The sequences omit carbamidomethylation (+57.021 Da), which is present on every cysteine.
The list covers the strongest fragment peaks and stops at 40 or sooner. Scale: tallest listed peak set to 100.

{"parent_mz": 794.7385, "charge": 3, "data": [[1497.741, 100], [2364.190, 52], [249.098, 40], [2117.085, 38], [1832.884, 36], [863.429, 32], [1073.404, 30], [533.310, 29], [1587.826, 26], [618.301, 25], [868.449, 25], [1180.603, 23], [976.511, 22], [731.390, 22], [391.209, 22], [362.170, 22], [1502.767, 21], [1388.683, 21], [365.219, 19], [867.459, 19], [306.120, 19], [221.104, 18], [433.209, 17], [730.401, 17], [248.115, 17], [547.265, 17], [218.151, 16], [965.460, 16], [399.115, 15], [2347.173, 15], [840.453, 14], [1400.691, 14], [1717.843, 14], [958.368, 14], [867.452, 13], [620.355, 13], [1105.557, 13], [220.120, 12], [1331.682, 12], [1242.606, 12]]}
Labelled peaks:
ion	m/z
y2	218.151
b2-H2O	248.115
b2-NH3	249.098
b3-NH3	306.120
y3	365.219
y5	533.310
b5-NH3	547.265
b6-NH3	618.301
b7-H2O	730.401
b7-NH3	731.390
y8	863.429
b8-H2O	867.459
b8-NH3	868.449
b18-NH3++	965.460
y9	976.511
y11	1180.603
b12-NH3	1242.606
b13-H2O	1388.683
y13	1400.691
y14	1497.741
b14-NH3	1502.767
b16-H2O	1717.843
b17-NH3	1832.884
y20	2117.085
Candidate: QHGIQALHPGYGFLSENPAFAK - very likely, 90%
Modified residues: none
Precursor mass error: +0.8 ppm
Cleavages seen: 9 of 21
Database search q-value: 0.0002
From protein: Uncharacterized protein (SMACR_01282, A0A8S8ZXI4)
Residues: 120-141
Protein's organism: Sordaria macrospora
Order not fixed by the main ion series: Q1-H2, G3-H8, G10-Y11, G12-F13, S15-N17, P18-A19, A21-K22

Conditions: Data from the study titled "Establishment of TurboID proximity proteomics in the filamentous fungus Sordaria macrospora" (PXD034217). The sample was prepared from Sordaria macrospora. Experimental condition: material: mycelium; medium: Sordaria Westergaard's medium with 50 nM biotin and 40 mg/L arginine; time: 4 days growth; treatment: biotin boost 10 µM, 30 min; extract: biotin affinity purification (Strep-Tactin). The peptides come from proteins digested with trypsin. Run on Q Exactive HF. Fragments with a clear isotope pattern were recalculated as singly charged ions.